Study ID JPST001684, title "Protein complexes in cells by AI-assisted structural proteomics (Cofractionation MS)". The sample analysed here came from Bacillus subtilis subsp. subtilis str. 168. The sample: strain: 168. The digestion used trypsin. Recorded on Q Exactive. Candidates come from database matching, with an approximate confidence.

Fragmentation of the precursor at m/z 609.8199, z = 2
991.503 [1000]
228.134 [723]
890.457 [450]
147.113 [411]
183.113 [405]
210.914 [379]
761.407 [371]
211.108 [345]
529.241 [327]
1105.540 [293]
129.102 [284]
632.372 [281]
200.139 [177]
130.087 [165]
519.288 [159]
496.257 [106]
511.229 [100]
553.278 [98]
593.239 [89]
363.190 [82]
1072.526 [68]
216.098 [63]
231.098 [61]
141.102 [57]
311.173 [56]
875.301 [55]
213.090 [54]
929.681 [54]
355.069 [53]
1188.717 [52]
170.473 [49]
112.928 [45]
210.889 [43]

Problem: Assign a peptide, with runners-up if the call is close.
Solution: LNTEEIRSEK, 99%

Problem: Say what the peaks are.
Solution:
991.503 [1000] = y8
228.134 [723] = b2
890.457 [450] = y7
147.113 [411] = y1
183.113 [405] = n/a
210.914 [379] = n/a
761.407 [371] = y6
211.108 [345] = b2-NH3
529.241 [327] = n/a
1105.540 [293] = y9
129.102 [284] = y1-H2O
632.372 [281] = y5
200.139 [177] = a2
130.087 [165] = y1-NH3
519.288 [159] = y4
496.257 [106] = y8++
511.229 [100] = n/a
553.278 [98] = y9++
593.239 [89] = n/a
363.190 [82] = y3
1072.526 [68] = b9
216.098 [63] = internal NT
231.098 [61] = internal TE
141.102 [57] = n/a
311.173 [56] = b3-H2O
875.301 [55] = n/a
213.090 [54] = n/a
929.681 [54] = n/a
355.069 [53] = n/a
1188.717 [52] = n/a
170.473 [49] = n/a
112.928 [45] = n/a
210.889 [43] = n/a

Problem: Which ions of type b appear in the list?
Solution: b2 and b9.